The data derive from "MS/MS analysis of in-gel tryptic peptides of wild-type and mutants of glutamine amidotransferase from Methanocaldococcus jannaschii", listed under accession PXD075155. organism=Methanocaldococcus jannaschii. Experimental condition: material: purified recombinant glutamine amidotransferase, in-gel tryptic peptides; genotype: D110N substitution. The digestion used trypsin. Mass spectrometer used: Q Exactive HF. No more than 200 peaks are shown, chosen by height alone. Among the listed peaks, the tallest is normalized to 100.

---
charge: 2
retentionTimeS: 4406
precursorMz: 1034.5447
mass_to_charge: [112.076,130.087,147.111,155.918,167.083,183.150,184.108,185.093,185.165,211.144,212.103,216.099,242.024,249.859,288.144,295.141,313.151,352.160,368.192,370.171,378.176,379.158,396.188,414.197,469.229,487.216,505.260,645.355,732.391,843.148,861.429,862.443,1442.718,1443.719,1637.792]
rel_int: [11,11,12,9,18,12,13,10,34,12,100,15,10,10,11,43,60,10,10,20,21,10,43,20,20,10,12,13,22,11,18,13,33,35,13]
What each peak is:
130.087,y1-NH3
147.111,y1
185.165,a2
645.355,y5
732.391,y6
861.429,y7
1442.718,y12
1443.719,y12 13C
Leading candidate: IVPNTTPLEEIESNK(fo)EVK, 0.35